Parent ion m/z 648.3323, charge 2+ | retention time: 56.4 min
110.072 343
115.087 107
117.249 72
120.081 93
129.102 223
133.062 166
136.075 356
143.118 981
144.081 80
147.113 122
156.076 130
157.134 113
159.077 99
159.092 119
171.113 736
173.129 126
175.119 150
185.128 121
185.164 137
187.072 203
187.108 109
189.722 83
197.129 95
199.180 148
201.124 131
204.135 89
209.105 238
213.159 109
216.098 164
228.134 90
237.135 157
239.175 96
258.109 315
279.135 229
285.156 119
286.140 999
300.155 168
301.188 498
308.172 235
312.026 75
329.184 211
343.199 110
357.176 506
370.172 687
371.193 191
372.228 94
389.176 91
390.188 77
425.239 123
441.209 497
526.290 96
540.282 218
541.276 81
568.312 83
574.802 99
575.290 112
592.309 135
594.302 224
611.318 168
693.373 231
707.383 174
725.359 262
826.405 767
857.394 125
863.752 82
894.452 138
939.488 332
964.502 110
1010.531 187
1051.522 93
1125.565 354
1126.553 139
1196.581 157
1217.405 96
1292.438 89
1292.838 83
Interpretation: VADALTNAVAHVD
Confidence: 99%
Mods: none | Calculated monoisotopic mass: 1294.6517 Da | Mass error: -1.3 ppm | Backbone bonds with an ion: 10 of 12 | From protein: Hemoglobin subunit alpha (HBA1, P69905) | Specificity: one end was not made by the enzyme
Annotated peaks: 370.172 y3 | 441.209 y4 | 540.282 y5 | 611.318 y6 | 725.359 y7 | 826.405 y8 | 939.488 y9 | 1010.531 y10 | 1196.581 y12 | 171.113 b2 | 286.140 b3 | 357.176 b4 | 143.118 a2 | 329.184 a4 | 157.134 int(AL-CO) | 159.077 int(AD-CO) | 185.128 int(AL) | 187.072 int(AD) | 209.105 int(AH) | 216.098 int(TN) | 237.135 int(HV) | 258.109 int(ADA) | 285.156 int(NAV) | 300.155 int(DAL) | 308.172 int(VAH) | 371.193 int(ADAL) | 110.072 Imm-H

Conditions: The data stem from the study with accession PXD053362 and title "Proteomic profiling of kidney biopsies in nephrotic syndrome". Species: Homo sapiens. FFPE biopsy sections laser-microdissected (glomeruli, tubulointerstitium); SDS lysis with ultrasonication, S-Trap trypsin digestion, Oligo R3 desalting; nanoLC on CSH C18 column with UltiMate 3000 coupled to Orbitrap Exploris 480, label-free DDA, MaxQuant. Sample conditions: material: laser-microdissected kidney biopsy tissue (FFPE); clinical group: idiopathic nephrotic syndrome. The proteins had been digested by trypsin. Mass spectrometer Orbitrap Exploris 480, fragmentation HCD.